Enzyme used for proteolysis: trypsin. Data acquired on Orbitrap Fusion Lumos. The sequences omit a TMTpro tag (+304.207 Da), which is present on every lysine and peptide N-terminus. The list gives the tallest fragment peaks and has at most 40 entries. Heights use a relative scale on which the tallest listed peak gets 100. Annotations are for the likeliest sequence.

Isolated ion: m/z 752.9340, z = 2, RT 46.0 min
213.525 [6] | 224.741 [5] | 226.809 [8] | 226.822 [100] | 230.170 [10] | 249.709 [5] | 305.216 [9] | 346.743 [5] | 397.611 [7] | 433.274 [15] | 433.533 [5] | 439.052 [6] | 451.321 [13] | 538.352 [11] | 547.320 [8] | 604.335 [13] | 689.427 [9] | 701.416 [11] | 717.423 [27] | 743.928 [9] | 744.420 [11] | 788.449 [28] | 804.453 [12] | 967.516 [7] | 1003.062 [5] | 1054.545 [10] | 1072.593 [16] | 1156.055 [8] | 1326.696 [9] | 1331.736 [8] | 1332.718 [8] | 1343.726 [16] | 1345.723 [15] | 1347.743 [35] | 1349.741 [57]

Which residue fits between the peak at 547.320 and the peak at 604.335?
The spacing of 57.015 matches glycine (G), whose residue mass is 57.021.

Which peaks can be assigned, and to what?
451.321 y1 +K; 538.352 y2 +S; 701.416 y3 +Y; 788.449 y4 +S; 1072.593 y7 +NGI; 433.274 b1 +Q; 547.320 b2 +N; 604.335 b3 +G; 717.423 b4 +I; 804.453 b5 +S; 967.516 b6 +Y; 1054.545 b7 +S; 689.427 a4; 743.928 prec-H2O++; 744.420 prec-NH3++; 305.216 tag ion

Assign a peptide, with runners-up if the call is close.
1. QNGISYSK (confidence 0.99)